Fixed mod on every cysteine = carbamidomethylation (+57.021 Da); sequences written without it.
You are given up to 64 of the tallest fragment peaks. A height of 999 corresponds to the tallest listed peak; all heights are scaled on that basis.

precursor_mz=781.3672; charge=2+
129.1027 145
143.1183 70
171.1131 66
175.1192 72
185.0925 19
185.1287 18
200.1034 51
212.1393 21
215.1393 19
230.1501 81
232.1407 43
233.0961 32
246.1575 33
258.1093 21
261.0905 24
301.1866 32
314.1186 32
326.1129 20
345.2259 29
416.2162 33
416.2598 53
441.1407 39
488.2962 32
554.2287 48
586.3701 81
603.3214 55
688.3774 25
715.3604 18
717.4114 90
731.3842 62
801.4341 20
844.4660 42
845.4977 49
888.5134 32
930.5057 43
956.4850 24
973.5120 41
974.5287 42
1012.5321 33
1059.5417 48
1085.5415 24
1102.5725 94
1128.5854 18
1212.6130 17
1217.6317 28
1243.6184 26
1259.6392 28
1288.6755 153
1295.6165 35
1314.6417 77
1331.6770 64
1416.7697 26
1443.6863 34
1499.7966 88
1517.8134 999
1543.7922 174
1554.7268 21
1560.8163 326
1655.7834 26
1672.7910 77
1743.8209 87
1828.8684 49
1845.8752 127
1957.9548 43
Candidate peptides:
1. EMAQEELQDAK[+43.0058]AR, tentative
Measured neutral mass: 1560.720 Da
Ion assignments:
175.1192	y1
233.0961	a2
246.1575	y2
261.0905	b2
314.1186	b3-H2O
488.2962	y4
603.3214	y5
731.3842	y6
844.4660	y7
956.4850	y8-NH3
973.5120	y8
1085.5415	y9-NH3
1212.6130	y10-H2O

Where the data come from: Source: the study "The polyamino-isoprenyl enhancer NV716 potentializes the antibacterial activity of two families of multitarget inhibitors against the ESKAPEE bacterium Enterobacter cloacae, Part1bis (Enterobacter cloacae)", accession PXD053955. The sample originates from Enterobacter cloacae. Experimental condition: strain: ATCC 23355; material: cell lysate; extract: streptavidin enrichment of click-labelled proteins. Digestion: trypsin. The measurements were made on Q Exactive Plus. Charge deconvolution was applied to those fragments whose charge was readable.